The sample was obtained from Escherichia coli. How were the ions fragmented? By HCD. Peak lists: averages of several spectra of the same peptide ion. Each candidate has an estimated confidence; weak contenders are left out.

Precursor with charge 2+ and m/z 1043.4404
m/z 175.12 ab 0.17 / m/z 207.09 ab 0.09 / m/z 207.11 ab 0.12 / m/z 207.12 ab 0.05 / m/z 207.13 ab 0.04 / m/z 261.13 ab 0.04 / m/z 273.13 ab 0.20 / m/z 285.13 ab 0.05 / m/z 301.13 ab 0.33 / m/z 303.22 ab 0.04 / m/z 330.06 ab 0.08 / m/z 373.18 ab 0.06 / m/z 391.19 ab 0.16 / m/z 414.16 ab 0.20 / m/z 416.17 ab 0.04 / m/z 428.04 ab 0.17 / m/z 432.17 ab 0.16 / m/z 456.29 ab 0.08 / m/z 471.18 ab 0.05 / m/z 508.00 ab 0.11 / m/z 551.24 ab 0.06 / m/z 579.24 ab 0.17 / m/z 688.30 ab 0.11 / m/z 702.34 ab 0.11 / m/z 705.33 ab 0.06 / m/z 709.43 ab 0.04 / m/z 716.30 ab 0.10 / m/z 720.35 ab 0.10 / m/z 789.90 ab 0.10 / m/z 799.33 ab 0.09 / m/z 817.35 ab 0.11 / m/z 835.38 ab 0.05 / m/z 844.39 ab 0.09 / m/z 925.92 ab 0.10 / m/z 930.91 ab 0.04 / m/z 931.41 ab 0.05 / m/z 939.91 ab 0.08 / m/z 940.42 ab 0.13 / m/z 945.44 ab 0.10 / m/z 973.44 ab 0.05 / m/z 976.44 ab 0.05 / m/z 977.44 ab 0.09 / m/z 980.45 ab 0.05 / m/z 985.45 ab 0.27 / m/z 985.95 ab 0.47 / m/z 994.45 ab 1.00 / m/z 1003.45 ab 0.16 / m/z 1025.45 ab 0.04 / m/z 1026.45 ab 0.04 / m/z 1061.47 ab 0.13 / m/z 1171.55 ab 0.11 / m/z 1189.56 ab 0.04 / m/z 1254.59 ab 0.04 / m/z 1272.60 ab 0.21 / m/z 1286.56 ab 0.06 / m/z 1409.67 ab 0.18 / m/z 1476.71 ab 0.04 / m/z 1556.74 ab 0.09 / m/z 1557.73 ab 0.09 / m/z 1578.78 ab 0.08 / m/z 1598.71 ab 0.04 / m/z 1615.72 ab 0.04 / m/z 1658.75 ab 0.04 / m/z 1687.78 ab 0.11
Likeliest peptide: HYMFHT[Phospho]KPEDLTDSER
Confidence in the match: 0.99
Competing matches: none found
Modifications: phosphorylation on T6
Molecular formula: C87H129N24O32PS
Calculated mass: 2084.8663 Da
Intensity explained: 59%
Backbone bonds with an ion: 10 of 15
Taxon: Escherichia coli
Order taken from the database: H1-Y2, P8-E9, L11-D13, S14-E15
Ions assigned: 175.12 is y1 | 273.13 is a2 | 285.13 is int(FH) | 301.13 is b2 | 373.18 is y3-H2O | 391.19 is y3 | 414.16 is b3-H2O | 416.17 is int(MFH) | 432.17 is b3 | 551.24 is a4 | 579.24 is b4 | 688.30 is a5 | 702.34 is y6-H2O | 705.33 is y12-H3PO4++ | 716.30 is b5 | 720.35 is y6 | 799.33 is b6-H3PO4 | 835.38 is y7 | 844.39 is y14-H3PO4++ | 925.92 is y15-H3PO4++ | 994.45 is parent-H3PO4++ | 1061.47 is y9 | 1171.55 is y10-H2O | 1189.56 is y10 | 1272.60 is y11-H3PO4 | 1409.67 is y12-H3PO4 | 1556.74 is y13-H3PO4 | 1557.73 is y13-H3PO4 isotope | 1687.78 is y14-H3PO4